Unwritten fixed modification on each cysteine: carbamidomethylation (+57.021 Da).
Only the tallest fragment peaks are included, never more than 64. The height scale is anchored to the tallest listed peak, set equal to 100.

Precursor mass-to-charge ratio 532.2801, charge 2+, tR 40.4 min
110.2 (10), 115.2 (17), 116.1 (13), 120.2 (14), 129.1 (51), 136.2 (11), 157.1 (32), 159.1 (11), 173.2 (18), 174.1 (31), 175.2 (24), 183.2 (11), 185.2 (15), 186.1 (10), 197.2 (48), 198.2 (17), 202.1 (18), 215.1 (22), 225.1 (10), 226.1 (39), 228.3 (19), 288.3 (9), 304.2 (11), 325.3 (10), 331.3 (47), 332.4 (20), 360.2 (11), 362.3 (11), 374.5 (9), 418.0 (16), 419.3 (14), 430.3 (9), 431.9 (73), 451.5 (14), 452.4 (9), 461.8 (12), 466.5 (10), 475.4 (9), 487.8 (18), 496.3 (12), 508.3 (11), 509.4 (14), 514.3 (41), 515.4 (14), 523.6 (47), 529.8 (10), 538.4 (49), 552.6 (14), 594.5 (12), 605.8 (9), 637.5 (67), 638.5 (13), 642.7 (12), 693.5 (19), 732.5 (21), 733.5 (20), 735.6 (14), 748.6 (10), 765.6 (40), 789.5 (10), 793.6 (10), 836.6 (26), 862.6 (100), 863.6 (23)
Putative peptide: NSPQVSYLR, probability 99%
Modified residues: none
Chemical formula: C46H74N14O15
Calculated monoisotopic mass: 1062.5458 Da
Error: -0.2 ppm
Backbone bonds with an ion: 8 of 8
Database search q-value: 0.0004
Measured neutral mass: 1062.546 Da
Residues whose order the peaks leave open: none
Explained peaks:
175.2	y1
288.3	y2
451.5	y3
538.4	y4
637.5	y5
765.6	y6
862.6	y7
431.9	y7++
475.4	y8++
202.1	b2
157.1	y1-H2O
185.2	b2-NH3
508.3	b5-H2O
174.1	a2
523.6	prec-H2O++
136.2	Imm-Y
638.5	y5 isotope
863.6	y7 isotope

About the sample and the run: The proteins underwent trypsin digestion. Spectra were acquired by HCD fragmentation. MS2 resolution: low (0.5 m/z tolerance).